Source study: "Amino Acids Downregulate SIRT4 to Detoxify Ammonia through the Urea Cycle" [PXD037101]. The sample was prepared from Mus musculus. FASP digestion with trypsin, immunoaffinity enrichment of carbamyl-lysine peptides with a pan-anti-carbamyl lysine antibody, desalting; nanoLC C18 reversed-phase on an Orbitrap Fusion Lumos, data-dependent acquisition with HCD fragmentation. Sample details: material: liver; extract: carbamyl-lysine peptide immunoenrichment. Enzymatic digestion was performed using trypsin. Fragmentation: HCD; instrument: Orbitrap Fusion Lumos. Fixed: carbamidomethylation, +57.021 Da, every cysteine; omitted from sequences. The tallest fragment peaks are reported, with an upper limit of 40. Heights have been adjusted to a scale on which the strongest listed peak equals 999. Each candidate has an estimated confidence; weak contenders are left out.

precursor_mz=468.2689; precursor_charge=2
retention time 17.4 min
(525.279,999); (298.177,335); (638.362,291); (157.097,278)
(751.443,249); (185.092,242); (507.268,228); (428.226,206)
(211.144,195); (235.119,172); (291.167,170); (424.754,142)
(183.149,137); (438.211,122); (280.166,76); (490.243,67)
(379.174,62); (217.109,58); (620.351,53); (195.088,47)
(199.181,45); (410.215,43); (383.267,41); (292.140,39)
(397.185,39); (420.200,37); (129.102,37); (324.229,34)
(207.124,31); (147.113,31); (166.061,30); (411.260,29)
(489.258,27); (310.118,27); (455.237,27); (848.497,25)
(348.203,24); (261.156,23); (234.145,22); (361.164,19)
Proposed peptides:
1) SPLIPHGSK	0.99
Formula: C42H70N12O12
Precursor mass error: -0.4 ppm
Matched intensity: 89%
Observed mass: 934.523 Da
Stretches of unproven order: none
Assignments: 147.113 [y1] | 234.145 [y2] | 291.167 [y3] | 428.226 [y4] | 525.279 [y5] | 638.362 [y6] | 751.443 [y7] | 848.497 [y8] | 424.754 [y8^2+] | 185.092 [b2] | 298.177 [b3] | 411.260 [b4] | 129.102 [y1-H2O] | 410.215 [y4-H2O] | 507.268 [y5-H2O] | 620.351 [y6-H2O] | 280.166 [b3-H2O] | 157.097 [a2] | 383.267 [a4] | 183.149 [internal PL-CO] | 195.088 [internal HG] | 207.124 [internal PH-CO] | 211.144 [internal PL] | 235.119 [internal PH] | 292.140 [internal PHG] | 324.229 [internal PLI] | 348.203 [internal IPH] | 379.174 [internal PHGS]